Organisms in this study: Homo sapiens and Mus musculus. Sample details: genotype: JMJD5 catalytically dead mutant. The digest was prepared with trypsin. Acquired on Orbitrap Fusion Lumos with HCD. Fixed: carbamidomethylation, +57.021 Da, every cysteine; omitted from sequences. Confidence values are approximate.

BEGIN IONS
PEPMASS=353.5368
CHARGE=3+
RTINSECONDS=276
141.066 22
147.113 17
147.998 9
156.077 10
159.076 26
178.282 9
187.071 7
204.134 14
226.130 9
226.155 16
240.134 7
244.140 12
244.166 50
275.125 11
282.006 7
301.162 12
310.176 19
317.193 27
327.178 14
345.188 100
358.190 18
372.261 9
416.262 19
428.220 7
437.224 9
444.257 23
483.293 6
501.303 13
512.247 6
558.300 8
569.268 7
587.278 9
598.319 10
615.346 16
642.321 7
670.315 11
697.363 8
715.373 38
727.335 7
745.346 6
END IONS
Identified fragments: 147.113 y1; 244.166 y2; 372.261 y3; 501.303 y4; 615.346 y5; 244.140 b2; 345.188 b3; 444.257 b4; 558.300 b5; 226.155 y2-H2O; 483.293 y4-H2O; 598.319 y5-NH3; 226.130 b2-H2O; 327.178 b3-H2O; 670.315 b6-NH3; 317.193 a3; 416.262 a4
Peptide call: RSTVNEKPK (99%)
Chemical formula: C44H79N15O15; Monoisotopic mass: 1057.5880 Da; Bond coverage: 7 of 8; Neutral mass: 1057.589 Da; Residues whose order the peaks leave open: R1-S2